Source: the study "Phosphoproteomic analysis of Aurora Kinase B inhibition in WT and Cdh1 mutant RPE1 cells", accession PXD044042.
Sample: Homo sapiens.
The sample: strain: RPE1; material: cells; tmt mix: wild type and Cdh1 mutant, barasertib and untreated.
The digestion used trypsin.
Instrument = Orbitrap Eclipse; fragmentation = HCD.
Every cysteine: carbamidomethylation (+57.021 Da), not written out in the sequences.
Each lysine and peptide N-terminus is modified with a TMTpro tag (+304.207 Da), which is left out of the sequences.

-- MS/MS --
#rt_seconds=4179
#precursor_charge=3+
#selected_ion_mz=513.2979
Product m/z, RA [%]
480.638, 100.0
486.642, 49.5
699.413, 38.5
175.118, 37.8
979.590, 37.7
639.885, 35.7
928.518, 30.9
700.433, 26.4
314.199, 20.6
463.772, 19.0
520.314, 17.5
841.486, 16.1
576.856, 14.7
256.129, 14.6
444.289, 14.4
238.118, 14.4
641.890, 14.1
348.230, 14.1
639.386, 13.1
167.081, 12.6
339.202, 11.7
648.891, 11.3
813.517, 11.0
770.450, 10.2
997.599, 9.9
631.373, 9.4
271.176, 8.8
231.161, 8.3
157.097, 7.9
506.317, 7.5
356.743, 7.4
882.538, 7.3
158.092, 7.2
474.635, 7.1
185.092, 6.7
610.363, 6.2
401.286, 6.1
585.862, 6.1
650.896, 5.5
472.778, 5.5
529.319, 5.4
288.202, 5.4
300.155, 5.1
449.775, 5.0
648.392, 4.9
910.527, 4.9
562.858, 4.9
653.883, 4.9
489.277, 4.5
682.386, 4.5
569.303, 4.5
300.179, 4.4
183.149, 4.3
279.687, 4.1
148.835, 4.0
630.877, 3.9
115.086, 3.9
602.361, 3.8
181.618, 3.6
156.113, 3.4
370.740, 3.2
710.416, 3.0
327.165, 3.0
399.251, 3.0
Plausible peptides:
  RPS(+79.97)LGELLLR [very strong]
Formula: C59[13C]7H118N17[15N]2O20P
Calculated monoisotopic mass: 1536.8714 Da
Backbone bonds with an ion: 7 of 9
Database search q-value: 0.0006
Protein's organism: Homo sapiens
Observed mass: 1536.872 Da
Interpreted peaks: 158.09 is y1-NH3 | 175.12 is y1 | 231.16 is b1^2+ | 271.18 is y2-NH3 | 279.69 is b2^2+ | 288.20 is y2 | 300.16 is int. LGE | 314.20 is b3-H3PO4^2+ | 370.74 is b4-H3PO4^2+ | 399.25 is b5-H3PO4^2+ | 401.29 is y3 | 463.77 is b6-H3PO4^2+ | 480.64 is precursor-H3PO4^3+ | 520.31 is b7-H3PO4^2+ | 569.30 is b7^2+ | 576.86 is b8-H3PO4^2+ | 682.39 is b9^2+ | 700.43 is y6 | 813.52 is y7 | 882.54 is y8-H3PO4 | 979.59 is y9-H3PO4